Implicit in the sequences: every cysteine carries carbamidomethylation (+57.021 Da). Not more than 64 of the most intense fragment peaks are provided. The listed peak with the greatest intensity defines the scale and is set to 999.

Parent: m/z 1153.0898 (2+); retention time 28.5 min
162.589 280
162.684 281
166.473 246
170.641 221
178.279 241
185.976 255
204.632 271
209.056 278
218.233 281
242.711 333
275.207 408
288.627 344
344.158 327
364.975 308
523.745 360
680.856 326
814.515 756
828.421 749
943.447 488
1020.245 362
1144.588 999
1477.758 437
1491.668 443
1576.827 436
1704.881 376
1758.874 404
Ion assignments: 275.207 = y2 | 814.515 = y8 | 1477.758 = y14 | 1576.827 = y15 | 1704.881 = y17 | 828.421 = b9 | 943.447 = b10 | 1491.668 = b15 | 1144.588 = precursor-NH3++ | 344.158 = internal GTNA
Suggested sequence: KGTNAEGAVDQASFDAGIANIKK [0.90]
Modifications: none
Precursor mass error: -2.6 ppm
Intensity explained: 53%
Bonds covered: 6 of 22
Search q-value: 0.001
Residues whose order the peaks leave open: K1-E6, G7-A8, Q11-D15, A16-I21

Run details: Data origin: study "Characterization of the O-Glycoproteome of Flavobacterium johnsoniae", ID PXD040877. The biological source of the sample is Flavobacterium johnsoniae UW101. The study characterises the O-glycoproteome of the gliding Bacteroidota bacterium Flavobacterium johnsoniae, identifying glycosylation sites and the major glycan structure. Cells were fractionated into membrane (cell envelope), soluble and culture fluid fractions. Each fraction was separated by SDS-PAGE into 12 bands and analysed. Conditions of this sample: strain: UW101; extract: SDS-PAGE gel bands, trypsin digest. The proteins were cleaved with trypsin. Instrument = Orbitrap Fusion Lumos.